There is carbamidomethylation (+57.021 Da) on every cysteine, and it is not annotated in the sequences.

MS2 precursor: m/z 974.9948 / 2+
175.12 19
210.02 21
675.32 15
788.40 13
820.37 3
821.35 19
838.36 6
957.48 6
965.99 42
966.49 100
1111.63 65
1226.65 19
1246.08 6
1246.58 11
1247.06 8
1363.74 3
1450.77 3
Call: QLQESHDPLIITFHDR
Match confidence: 90%
Other possibilities: n/a
Modifications: none
Monoisotopic mass: 1947.9803 Da
Precursor error: -2.7 ppm
Backbone bonds with an ion: 5 of 15
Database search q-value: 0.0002
Protein's organism: Pseudomonas putida
Order not shown by the fragments: Q1-H6, P8-I10, T12-D15
Fragment assignments: 175.12 y1, 675.32 y5, 788.40 y6, 820.37 b7-H2O, 821.35 b7-NH3, 838.36 b7, 965.99 precursor-H2O(2+), 966.49 precursor-NH3(2+), 1111.63 y9, 1226.65 y10

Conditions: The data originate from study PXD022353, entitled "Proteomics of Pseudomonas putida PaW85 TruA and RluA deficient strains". Source species: Pseudomonas putida KT2440. Experimental condition: strain: PaW85 (KT2440 isogenic); material: whole cells; genotype: wild type; medium: M9 glucose + casamino acids; time: mid-log phase. The proteins had been digested by trypsin. Measurements were performed with LTQ Orbitrap XL as the instrument.